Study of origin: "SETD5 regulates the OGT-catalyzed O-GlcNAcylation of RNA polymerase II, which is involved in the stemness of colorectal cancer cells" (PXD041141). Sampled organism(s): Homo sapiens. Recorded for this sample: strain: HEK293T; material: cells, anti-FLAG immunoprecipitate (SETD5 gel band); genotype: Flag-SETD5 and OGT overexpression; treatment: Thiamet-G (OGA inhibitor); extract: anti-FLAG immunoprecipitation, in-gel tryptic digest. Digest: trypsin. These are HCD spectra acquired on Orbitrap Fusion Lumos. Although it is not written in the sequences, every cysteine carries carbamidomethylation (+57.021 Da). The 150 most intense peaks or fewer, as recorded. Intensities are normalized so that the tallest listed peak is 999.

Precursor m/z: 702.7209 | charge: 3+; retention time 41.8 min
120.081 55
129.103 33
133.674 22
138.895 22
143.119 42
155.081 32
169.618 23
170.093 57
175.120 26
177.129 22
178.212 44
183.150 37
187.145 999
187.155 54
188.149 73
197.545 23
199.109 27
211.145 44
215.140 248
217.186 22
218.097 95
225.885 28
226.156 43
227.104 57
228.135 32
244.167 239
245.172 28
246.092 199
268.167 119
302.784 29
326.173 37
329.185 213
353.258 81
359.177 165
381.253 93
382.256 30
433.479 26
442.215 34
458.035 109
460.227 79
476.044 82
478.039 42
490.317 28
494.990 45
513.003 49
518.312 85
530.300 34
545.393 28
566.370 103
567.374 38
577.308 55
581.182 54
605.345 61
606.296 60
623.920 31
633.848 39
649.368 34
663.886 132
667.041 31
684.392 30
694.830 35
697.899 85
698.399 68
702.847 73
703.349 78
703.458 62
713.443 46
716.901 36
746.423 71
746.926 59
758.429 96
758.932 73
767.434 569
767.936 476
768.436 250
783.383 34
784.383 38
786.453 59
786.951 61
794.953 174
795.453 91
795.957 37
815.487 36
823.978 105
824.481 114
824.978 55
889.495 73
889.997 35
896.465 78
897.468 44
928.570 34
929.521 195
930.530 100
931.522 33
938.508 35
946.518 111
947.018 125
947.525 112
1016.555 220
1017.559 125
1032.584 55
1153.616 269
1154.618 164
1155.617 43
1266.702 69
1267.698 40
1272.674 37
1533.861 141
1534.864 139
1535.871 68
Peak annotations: y1-H2O at 129.10 | int(PG) at 155.08 | int(LP-CO) at 183.15 | a2 at 187.15 | a2 isotope at 188.15 | int(TP) at 199.11 | int(LP) at 211.15 | b2 at 215.14 | int(NM-CO) at 218.10 | y2-H2O at 226.16 | int(LN) at 228.14 | y2 at 244.17 | y2 isotope at 245.17 | int(NM) at 246.09 | int(LPG) at 268.17 | b3 at 329.19 | int(LNM) at 359.18 | int(LPGL) at 381.25 | int(LPGL) isotope at 382.26 | b4-H2O at 442.22 | b4 at 460.23 | int(PGLIH) at 518.31 | y10 2+ at 577.31 | int(PGLIHS) at 605.35 | y5 at 606.30 | y11 2+ at 633.85 | y14-H2O 2+ at 758.43 | y14-H2O 2+ isotope at 758.93 | y14 2+ at 767.43 | y14 2+ isotope at 767.94 | y14 2+ 2nd isotope at 768.44 | y15 2+ at 823.98 | y15 2+ isotope at 824.48 | y15 2+ 2nd isotope at 824.98 | y16 2+ at 889.50 | y16 2+ isotope at 890.00 | y8 at 929.52 | y8 isotope at 930.53 | y17 2+ at 946.52 | y17 2+ isotope at 947.02 | y17 2+ 2nd isotope at 947.53 | y9 at 1016.56 | y9 isotope at 1017.56 | y10 at 1153.62 | y10 isotope at 1154.62 | y10 2nd isotope at 1155.62 | y11 at 1266.70 | y11 isotope at 1267.70 | y14 at 1533.86 | y14 isotope at 1534.86 | y14 2nd isotope at 1535.87
Proposed peptides:
  TLNMLPGLIHSPLICTTPK	high
Modified residues: only the fixed ones; Error: +1.5 ppm; Matched intensity: 70%; Cleavages seen: 10 of 18; Source protein: Histone-lysine N-methyltransferase SETD5 (SETD5, Q9C0A6); Specificity: one end was not made by the enzyme; Order not shown by the fragments: T1-L2, P6-L8, P12-I14, C15-T17, P18-K19